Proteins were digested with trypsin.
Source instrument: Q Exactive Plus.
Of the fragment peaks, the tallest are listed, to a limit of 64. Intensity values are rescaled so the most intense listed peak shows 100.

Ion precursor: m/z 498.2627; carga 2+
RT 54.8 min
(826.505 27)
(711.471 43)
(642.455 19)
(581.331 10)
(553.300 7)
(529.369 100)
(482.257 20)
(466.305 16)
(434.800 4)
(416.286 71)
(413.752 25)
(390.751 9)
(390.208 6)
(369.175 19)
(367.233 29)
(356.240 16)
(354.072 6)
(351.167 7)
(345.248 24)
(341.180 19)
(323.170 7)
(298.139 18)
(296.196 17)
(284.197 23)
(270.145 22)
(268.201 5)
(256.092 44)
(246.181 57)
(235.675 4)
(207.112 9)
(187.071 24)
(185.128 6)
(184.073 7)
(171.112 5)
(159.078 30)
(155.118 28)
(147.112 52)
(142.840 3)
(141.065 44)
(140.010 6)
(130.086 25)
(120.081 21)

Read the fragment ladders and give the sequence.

The 2+ precursor ion, m/z 498.2627, has neutral mass 994.511 Da.

Stepping through the y ions from the C-terminus, beginning from water plus a proton (19.018):
y1 147.112: +128.094 = K
y2 246.181: +99.069 = V
y3 345.248: +99.067 = V
y4 416.286: +71.038 = A
y5 529.369: +113.083 = L/I
y6 642.455: +113.086 = L/I
From the final y ion to the full peptide (MH+): 353.06 = a gap, left open

b series from the N-terminal end, starting value H+ (1.007):
b? 187.071: +186.064 = tentatively W, or A + D, or E + G, order unknown
b? 354.072: +167.001 = S(+79.97)

Combined: {186.064}S[Phospho]LLAVVK. These steps give only the mass of each gap. Any L could be I.

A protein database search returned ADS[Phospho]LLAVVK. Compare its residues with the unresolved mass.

- AD: calculated 186.064, observed 186.064
Its calculated mass is 994.510 Da, and the precursor gives 994.511.

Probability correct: 0.99
Assigned peaks: 130.09 y1-NH3; 147.11 y1; 159.08 a2; 171.11 int. AV; 185.13 int. LA; 187.07 b2; 246.18 y2; 256.09 b3-H3PO4; 284.20 int. LAV; 345.25 y3; 354.07 b3; 356.24 y7-H3PO4²⁺; 369.18 b4-H3PO4; 413.75 y8-H3PO4²⁺; 416.29 y4; 482.26 b5-H3PO4; 529.37 y5; 553.30 b6-H3PO4; 642.46 y6; 711.47 y7-H3PO4; 826.51 y8-H3PO4